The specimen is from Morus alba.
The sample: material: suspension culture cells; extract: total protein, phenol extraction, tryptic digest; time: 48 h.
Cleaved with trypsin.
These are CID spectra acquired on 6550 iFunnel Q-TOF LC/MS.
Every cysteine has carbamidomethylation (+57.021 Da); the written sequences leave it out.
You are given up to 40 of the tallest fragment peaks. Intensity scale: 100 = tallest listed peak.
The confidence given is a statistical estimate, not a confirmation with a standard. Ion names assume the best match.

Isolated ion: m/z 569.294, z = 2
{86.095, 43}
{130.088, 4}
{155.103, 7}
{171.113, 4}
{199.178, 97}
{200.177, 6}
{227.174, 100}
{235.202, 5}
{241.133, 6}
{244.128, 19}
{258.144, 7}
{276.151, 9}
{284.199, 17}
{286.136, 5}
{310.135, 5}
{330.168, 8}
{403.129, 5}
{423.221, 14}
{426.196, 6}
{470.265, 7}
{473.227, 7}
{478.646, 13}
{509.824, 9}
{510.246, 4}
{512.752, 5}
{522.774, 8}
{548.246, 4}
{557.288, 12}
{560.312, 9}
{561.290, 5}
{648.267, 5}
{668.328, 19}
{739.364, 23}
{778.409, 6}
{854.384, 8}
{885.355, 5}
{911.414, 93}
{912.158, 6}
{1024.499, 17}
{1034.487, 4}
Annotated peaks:
276.15 y2
423.22 y3
668.33 y6
739.36 y7
854.38 y8
911.41 y9
1024.50 y10
512.75 y10²⁺
227.17 b2
284.20 b3
470.27 b5
557.29 b6
130.09 y1-NH3
258.14 y2-H2O
199.18 a2
171.11 int. LG
86.10 imm. L/I
Match: LLGDASASFEK
Certainty: 99%
Calculated mass: 1136.5714 Da
Explained intensity: 75%
Cleavages seen: 8 of 10
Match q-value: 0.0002
Precursor neutral mass: 1136.573 Da
Residues the ladder does not order: A7-S8, E10-K11